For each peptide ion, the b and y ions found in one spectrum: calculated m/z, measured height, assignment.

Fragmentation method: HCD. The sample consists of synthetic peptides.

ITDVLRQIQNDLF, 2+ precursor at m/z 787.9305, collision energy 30
<pre>
  166.086=23 y1
  215.139=49 b2
  279.170=33 y2
  330.166=33 b3
  413.743=8 b7²⁺
  429.234=30 b4
  470.285=7 b8²⁺
  534.314=30 b9²⁺
  542.318=6 b5
  591.336=12 b10²⁺
  636.299=7 y5
  648.849=92 b11²⁺
  698.420=32 b6
  826.478=47 b7
  939.562=100 b8
  1033.542=23 y8
  1067.621=68 b9
  1146.627=19 y9
  1181.664=20 b10
  1245.695=8 y10
  1296.691=88 b11
  1360.722=10 y11
  1409.775=10 b12
</pre>

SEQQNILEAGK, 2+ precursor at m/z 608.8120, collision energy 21
<pre>
  147.113=4 y1
  204.134=26 y2
  217.082=35 b2
  275.171=34 y3
  345.140=19 b3
  404.214=34 y4
  473.199=13 b4
  500.775=100 y9²⁺
  517.298=45 y5
  565.296=5 y10²⁺
  587.242=7 b5
  630.382=13 y6
  700.326=15 b6
  744.425=30 y7
  813.410=8 b7
  872.484=34 y8
  942.453=8 b8
  1000.542=24 y9
  1013.490=7 b9
  1070.511=2 b10
</pre>

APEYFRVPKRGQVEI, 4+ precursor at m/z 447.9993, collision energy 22
<pre>
  132.102=26 y1
  169.097=5 b2
  298.140=2 b3
  477.261=5 b12³⁺
  488.271=1 y4
  497.953=2 y12³⁺
  510.284=11 b13³⁺
  540.967=21 y13³⁺
  553.298=100 b14³⁺
  573.318=68 y14³⁺
  746.425=3 y12²⁺
</pre>

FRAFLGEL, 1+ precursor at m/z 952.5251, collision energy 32
<pre>
  304.177=73 b2
  375.214=39 b3
  431.250=29 y4
  522.282=25 b4
  692.388=35 b6
  821.430=100 b7
</pre>

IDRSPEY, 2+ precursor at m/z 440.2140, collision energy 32
<pre>
  182.081=100 y1
  229.118=8 b2
  236.629=7 b4²⁺
  285.156=20 b5²⁺
  349.677=5 b6²⁺
  385.219=24 b3
  408.177=4 y3
  472.251=48 b4
  569.304=6 b5
  651.310=22 y5
  698.347=98 b6
  766.337=47 y6
</pre>

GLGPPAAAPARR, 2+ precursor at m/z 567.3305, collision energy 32
<pre>
  171.113=5 b2
  175.119=31 y1
  228.134=9 b3
  325.187=5 b4
  405.241=13 y8²⁺
  422.240=3 b5
  453.767=66 y9²⁺
  482.278=100 y10²⁺
  493.277=4 b6
  499.310=13 y4
  538.820=8 y11²⁺
  564.314=6 b7
  570.347=9 y5
  635.351=10 b8
  641.384=10 y6
  712.421=5 y7
  732.404=3 b9
  809.474=27 y8
  906.527=2 y9
  959.542=11 b11
  963.548=4 y10
</pre>

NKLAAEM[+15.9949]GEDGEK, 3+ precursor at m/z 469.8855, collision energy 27
<pre>
  147.113=9 y1
  243.145=12 b2
  249.655=2 b5²⁺
  276.155=2 y2
  314.177=8 b6²⁺
  333.177=16 y3
  356.229=10 b3
  387.694=4 b7²⁺
  391.155=19 y7²⁺
  427.266=20 b4
  448.204=24 y4
  455.677=6 y8²⁺
  491.195=5 y9²⁺
  498.303=28 b5
  526.714=1 y10²⁺
  577.246=10 y5
  583.256=3 y11²⁺
  627.346=36 b6
  634.268=100 y6
  647.303=8 y12²⁺
  781.303=27 y7
  910.346=4 y8
  981.383=2 y9
  1052.420=2 y10
</pre>

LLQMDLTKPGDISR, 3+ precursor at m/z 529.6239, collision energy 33
<pre>
  175.119=6 y1
  227.175=20 b2
  262.151=3 y2
  322.672=15 y6²⁺
  355.234=7 b3
  375.235=20 y3
  386.719=10 y7²⁺
  437.243=8 y8²⁺
  490.262=2 y4
  493.785=10 y9²⁺
  547.283=8 y5
  551.299=21 y10²⁺
  616.819=31 y11²⁺
  644.336=100 y6
  680.848=27 y12²⁺
  737.390=13 y13²⁺
  772.431=14 y7
  873.479=14 y8
  986.563=4 y9
  1101.590=6 y10
  1232.630=2 y11
</pre>

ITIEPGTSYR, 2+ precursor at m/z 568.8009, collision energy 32
<pre>
  175.119=4 y1
  215.139=28 b2
  328.223=2 b3
  338.182=1 y2
  340.672=19 y6²⁺
  425.214=3 y3
  457.266=2 b4
  526.262=2 y4
  583.283=8 y5
  680.336=100 y6
  809.379=20 y7
  922.463=22 y8
  1023.511=9 y9
</pre>

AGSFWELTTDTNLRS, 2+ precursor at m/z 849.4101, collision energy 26
<pre>
  216.098=10 b3
  262.151=10 y2
  363.166=9 b4
  375.235=6 y3
  489.278=7 y4
  549.246=24 b5
  590.326=21 y5
  668.331=10 y11²⁺
  678.288=22 b6
  705.353=25 y6
  791.372=16 b7
  796.889=5 b14²⁺
  806.400=50 y7
  892.420=9 b8
  907.448=100 y8
  993.468=2 b9
  1020.532=77 y9
  1108.495=2 b10
  1149.575=74 y10
  1335.654=34 y11
</pre>

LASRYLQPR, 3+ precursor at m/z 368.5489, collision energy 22
<pre>
  175.119=1 y1
  185.128=5 b2
  272.172=5 y2
  400.230=2 y3
  460.259=64 y7²⁺
  495.778=100 y8²⁺
</pre>

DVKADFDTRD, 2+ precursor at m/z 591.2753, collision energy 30
<pre>
  134.045=3 y1
  215.103=6 b2
  343.198=3 b3
  391.194=56 y3
  414.235=15 b4
  484.228=100 y8²⁺
  506.221=3 y4
  524.757=5 b9²⁺
  529.262=7 b5
  533.762=36 y9²⁺
  653.289=19 y5
  676.330=2 b6
  768.316=36 y6
  791.357=13 b7
  839.353=77 y7
  967.448=20 y8
</pre>

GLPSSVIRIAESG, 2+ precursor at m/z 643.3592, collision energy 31
<pre>
  163.071=11 y2
  171.113=5 b2
  268.166=1 b3
  292.114=4 y3
  442.230=1 b5
  476.235=1 y5
  541.298=2 b6
  558.306=100 y11²⁺
  632.336=9 y6
  745.420=17 y7
  810.483=2 b8
  844.489=8 y8
  923.567=1 b9
  931.521=21 y9
  994.604=3 b10
  1018.553=19 y10
  1115.605=15 y11
  1123.647=3 b11
</pre>

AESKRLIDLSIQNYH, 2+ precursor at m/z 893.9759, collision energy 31
<pre>
  156.077=100 y1
  201.087=3 b2
  319.140=32 y2
  433.183=17 y3
  557.317=3 b10²⁺
  561.242=9 y4
  572.315=3 b5
  613.859=3 b11²⁺
  674.326=5 y5
  677.888=6 b12²⁺
  685.399=3 b6
  734.910=11 b13²⁺
  761.358=7 y6
  793.936=15 y13²⁺
  798.483=9 b7
  816.441=11 b14²⁺
  874.442=12 y7
  913.510=38 b8
  989.469=3 y8
  1026.594=10 b9
  1113.626=7 b10
  1226.710=13 b11
  1354.769=12 b12
  1468.812=13 b13
  1631.875=10 b14
</pre>